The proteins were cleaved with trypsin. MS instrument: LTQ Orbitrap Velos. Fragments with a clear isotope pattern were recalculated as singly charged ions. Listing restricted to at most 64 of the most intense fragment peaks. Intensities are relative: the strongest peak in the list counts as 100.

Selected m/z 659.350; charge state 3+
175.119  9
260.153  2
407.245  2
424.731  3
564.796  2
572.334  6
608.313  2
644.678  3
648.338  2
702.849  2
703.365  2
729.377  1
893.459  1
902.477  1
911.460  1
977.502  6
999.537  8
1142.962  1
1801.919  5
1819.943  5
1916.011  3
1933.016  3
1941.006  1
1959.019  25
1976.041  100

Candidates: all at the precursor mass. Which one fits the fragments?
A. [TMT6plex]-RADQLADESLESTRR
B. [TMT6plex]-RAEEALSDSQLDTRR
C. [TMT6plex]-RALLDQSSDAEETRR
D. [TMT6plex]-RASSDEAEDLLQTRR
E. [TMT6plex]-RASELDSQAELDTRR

(A)
Matched ions (b and y): 13 for A, 2 for B, 2 for C, 2 for D and 2 for E.

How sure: very strong
Matched peaks:
y(1) 175.119
y(4)(2+) 260.153
y(5) 648.338
y(7)(2+) 424.731
y(8) 977.502
y(12)(2+) 702.849
b(3) 572.334
b(5)(2+) 407.245
b(7) 999.537
b(8)(2+) 564.796
b(9)(2+) 608.313
b(11)(2+) 729.377
b(14) 1801.919
prec 1976.041